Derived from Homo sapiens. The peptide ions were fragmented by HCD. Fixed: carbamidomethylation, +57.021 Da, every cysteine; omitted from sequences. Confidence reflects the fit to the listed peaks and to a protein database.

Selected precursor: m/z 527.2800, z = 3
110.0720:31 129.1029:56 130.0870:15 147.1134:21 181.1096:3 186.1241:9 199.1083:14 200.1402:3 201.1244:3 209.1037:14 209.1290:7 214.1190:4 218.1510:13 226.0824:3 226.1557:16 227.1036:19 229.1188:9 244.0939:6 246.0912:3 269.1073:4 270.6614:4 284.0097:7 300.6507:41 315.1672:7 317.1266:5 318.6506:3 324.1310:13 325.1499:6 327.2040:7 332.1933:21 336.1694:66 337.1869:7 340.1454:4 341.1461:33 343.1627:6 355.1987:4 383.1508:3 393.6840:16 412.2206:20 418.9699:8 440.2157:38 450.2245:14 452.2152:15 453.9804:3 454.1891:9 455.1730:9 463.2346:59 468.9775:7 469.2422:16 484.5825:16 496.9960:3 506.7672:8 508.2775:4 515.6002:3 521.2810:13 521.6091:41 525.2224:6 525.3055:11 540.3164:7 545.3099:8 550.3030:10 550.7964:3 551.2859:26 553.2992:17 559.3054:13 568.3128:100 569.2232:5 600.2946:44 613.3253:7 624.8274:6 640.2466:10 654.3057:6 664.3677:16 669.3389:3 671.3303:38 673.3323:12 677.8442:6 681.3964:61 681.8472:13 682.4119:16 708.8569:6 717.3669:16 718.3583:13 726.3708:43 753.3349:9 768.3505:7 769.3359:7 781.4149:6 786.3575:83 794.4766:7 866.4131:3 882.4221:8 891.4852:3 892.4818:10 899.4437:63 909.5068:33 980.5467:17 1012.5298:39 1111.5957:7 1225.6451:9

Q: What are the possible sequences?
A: KPENVLLDAHMNAK
Estimated probability: 0.99

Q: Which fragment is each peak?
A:
H immonium	110.0720
y1-H2O	129.1029
y1-NH3	130.0870
y1	147.1134
internal-AH-CO	181.1096
internal-NV-CO	186.1241
internal-PE-CO	199.1083
y2-H2O	200.1402
y2-NH3	201.1244
internal-AH	209.1037
b2-NH3	209.1290
internal-NV	214.1190
y2	218.1510
internal-EN-H2O	226.0824
b2	226.1557
internal-PE	227.1036
internal-LD	229.1188
internal-EN	244.0939
internal-MN	246.0912
internal-HM	269.1073
y5²⁺	300.6507
y3-NH3	315.1672
internal-MNA	317.1266
internal-DAH	324.1310
internal-ENV-H2O	325.1499
a3	327.2040
y3	332.1933
y6²⁺	336.1694
b3-H2O	337.1869
internal-AHM	340.1454
internal-PEN	341.1461
internal-ENV	343.1627
b3	355.1987
internal-HMN	383.1508
y7²⁺	393.6840
internal-PENV	440.2157
y8²⁺	450.2245
b4-NH3	452.2152
internal-AHMN	454.1891
internal-DAHM	455.1730
y4	463.2346
b4	469.2422
y13³⁺	484.5825
y9²⁺	506.7672
precursor-H2O³⁺	521.2810
precursor-NH3³⁺	521.6091
a5	540.3164
b5-H2O	550.3030
b10-NH3²⁺	550.7964
b5-NH3	551.2859
internal-PENVL	553.2992
b10²⁺	559.3054
b5	568.3128
y5	600.2946
y11²⁺	613.3253
b11²⁺	624.8274
y6-NH3	654.3057
b6-NH3	664.3677
y6	671.3303
b12-NH3²⁺	673.3323
y12²⁺	677.8442
b6	681.3964
b12²⁺	681.8472
b13-NH3²⁺	708.8569
b13²⁺	717.3669
y13²⁺	726.3708
y7-H2O	768.3505
y7-NH3	769.3359
y7	786.3575
b7	794.4766
y8-NH3	882.4221
b8-NH3	892.4818
y8	899.4437
b8	909.5068
b9	980.5467
y9	1012.5298
y10	1111.5957
y11	1225.6451